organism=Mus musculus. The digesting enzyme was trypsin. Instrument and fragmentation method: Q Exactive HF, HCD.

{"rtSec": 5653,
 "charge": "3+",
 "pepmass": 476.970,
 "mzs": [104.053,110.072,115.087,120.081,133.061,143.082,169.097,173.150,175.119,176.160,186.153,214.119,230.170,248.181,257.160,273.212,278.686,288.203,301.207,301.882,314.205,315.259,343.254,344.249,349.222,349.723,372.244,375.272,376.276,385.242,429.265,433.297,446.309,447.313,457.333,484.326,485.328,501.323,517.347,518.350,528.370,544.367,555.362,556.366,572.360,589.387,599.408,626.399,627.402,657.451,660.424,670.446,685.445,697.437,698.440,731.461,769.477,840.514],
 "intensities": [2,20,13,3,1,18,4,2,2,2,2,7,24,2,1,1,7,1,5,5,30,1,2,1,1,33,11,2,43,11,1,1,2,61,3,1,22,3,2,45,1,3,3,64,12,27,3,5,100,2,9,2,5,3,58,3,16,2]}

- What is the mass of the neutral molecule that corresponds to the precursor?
  1427.888 Da, found by subtracting 1.00728 from the m/z and multiplying the difference by 3.

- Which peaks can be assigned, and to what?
  y1 = 376.276, y2 = 447.313, y3 = 518.350, y4 = 589.387, y5 = 660.424, y6 = 731.461, b1 = 301.207, b2 = 372.244, b3 = 485.328, b4 = 556.366, b5 = 627.402, b6 = 698.440, b7 = 769.477, b8 = 840.514, y3-17 = 501.323, y4-17 = 572.360, a1 = 273.212, a2 = 344.249, a3 = 457.333, a4 = 528.370, a5 = 599.408, a6 = 670.446, internal AA-28 = 115.087, internal AA = 143.082, internal AAA = 214.119, cleaved tag = 230.170

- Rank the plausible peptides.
  - (tmt)-AAIAAAAAAAAK(tmt), 99%

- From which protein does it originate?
  Large ribosomal subunit protein eL14 (Rpl14-ps1, Q569Z0), residues 148 to 159.

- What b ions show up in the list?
  b1, b2, b3, b4, b5, b6, b7 and b8.

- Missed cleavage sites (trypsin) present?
  No missed sites.

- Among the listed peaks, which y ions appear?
  y1, y2, y3, y4, y5 and y6.